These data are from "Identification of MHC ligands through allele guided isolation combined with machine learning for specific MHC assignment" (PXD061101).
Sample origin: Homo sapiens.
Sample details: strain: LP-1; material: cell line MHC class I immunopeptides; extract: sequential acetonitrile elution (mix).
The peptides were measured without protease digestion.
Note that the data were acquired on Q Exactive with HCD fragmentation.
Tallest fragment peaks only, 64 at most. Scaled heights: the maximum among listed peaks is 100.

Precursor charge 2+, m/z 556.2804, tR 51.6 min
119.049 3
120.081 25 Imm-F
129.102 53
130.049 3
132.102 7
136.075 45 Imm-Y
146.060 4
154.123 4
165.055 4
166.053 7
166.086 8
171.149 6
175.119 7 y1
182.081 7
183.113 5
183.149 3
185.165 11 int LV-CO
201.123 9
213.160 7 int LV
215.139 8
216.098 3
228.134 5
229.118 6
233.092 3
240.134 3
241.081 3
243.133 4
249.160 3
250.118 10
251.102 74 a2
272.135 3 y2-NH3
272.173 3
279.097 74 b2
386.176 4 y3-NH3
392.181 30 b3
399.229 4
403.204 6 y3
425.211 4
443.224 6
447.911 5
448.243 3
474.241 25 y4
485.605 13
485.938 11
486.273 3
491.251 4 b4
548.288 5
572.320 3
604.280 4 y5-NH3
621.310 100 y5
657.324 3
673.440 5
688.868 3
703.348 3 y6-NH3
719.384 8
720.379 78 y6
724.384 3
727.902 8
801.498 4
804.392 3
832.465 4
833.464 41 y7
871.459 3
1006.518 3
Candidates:
* DYLVFANNR	0.99
Elemental formula: C50H74N14O15; Calculated mass: 1110.5458 Da; Precursor mass error: +0.4 ppm; Share of listed intensity explained: 66%; Bond coverage: 6 of 8; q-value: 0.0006; Neutral mass: 1110.546 Da; Order not fixed by the main ion series: D1-Y2